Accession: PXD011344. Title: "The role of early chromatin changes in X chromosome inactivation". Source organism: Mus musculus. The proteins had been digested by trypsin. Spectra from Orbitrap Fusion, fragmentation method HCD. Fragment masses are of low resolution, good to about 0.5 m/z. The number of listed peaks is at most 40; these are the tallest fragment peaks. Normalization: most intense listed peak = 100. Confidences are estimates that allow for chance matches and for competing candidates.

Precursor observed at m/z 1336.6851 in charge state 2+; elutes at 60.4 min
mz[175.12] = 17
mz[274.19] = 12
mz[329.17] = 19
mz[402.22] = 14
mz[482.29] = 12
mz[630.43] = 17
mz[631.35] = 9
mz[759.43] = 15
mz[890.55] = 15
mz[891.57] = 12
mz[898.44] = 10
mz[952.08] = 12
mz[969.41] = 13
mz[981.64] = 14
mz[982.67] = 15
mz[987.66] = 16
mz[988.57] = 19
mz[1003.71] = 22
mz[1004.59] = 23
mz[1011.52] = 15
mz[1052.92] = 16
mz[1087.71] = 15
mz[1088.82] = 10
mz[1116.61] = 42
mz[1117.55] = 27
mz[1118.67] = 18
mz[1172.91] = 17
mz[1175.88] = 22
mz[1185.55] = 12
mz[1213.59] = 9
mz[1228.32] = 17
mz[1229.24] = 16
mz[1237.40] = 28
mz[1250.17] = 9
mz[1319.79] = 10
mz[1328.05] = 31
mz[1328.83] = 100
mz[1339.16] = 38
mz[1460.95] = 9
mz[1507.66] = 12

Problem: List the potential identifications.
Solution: AEQLGAEGNVDESQKILMEVEKVR
Assignment confidence: almost certain

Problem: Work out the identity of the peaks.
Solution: 175.12 [y(1)] | 274.19 [y(2)] | 402.22 [y(3)] | 630.43 [y(5)] | 759.43 [y(6)] | 890.55 [y(7)] | 1003.71 [y(8)] | 1116.61 [y(9)] | 987.66 [y(17)++] | 1087.71 [y(19)++] | 1172.91 [y(21)++] | 329.17 [b(3)] | 969.41 [b(10)] | 1213.59 [b(12)] | 482.29 [b(5)-NH3] | 1185.55 [a(12)] | 1328.05 [precursor-H2O++] | 631.35 [y(5) iso1] | 1117.55 [y(9) iso1]